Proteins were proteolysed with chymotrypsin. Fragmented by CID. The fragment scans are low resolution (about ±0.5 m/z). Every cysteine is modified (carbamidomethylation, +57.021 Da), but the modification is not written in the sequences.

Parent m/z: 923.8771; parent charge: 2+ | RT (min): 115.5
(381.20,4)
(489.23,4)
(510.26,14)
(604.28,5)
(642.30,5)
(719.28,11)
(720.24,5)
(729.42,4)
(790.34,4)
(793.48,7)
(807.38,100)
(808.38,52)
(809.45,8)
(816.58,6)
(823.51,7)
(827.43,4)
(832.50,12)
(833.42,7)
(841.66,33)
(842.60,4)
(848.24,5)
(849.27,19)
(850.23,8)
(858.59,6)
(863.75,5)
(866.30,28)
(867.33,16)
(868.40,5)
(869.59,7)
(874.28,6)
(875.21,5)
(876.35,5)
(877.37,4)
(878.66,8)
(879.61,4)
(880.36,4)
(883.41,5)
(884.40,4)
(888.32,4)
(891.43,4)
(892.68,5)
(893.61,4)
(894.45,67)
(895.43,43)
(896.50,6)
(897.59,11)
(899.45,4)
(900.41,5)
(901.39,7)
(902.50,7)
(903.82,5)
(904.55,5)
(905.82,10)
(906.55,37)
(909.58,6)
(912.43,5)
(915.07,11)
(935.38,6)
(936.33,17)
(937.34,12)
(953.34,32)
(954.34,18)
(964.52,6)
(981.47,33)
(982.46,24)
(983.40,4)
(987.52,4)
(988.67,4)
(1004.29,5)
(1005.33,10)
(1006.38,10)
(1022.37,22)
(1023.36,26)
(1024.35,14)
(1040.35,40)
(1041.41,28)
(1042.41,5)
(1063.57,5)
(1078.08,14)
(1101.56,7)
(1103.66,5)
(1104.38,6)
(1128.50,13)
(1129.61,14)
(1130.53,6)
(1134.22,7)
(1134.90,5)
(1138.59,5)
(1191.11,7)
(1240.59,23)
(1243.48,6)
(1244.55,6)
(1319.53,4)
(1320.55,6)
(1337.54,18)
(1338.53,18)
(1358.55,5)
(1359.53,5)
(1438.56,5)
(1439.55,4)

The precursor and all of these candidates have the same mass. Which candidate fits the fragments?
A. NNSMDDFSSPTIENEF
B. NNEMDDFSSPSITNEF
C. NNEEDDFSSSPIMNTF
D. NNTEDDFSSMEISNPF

NNEMDDFSSPSITNEF (B). b and y ions with a match: 4 for A, 15 for B, 5 for C and 0 for D.

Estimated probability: 99%
Assignments: b4 (489.23), y4 (510.26), b5 (604.28), b6 (719.28), b6+i (720.24), y7-NH3 (790.34), y7 (807.38), y7+i (808.38), b7-H2O (848.24), b7-NH3 (849.27), b7-NH3+i (850.23), b7 (866.30), b7+i (867.33), y8-H2O (876.35), y8 (894.45), y8+i (895.43), precursor-H2O²⁺ (915.07), b8-H2O (935.38), b8-NH3 (936.33), b8-NH3+i (937.34), b8 (953.34), b8+i (954.34), y9-NH3 (964.52), y9 (981.47), y9+i (982.46), b9-H2O (1022.37), b9-NH3 (1023.36), b9-NH3+i (1024.35), b9 (1040.35), b9+i (1041.41), y10 (1128.50), y11 (1243.48), y11+i (1244.55), b12-H2O (1319.53), b12-NH3 (1320.55), b12 (1337.54), b12+i (1338.53), y12 (1358.55), b13 (1438.56), b13+i (1439.55)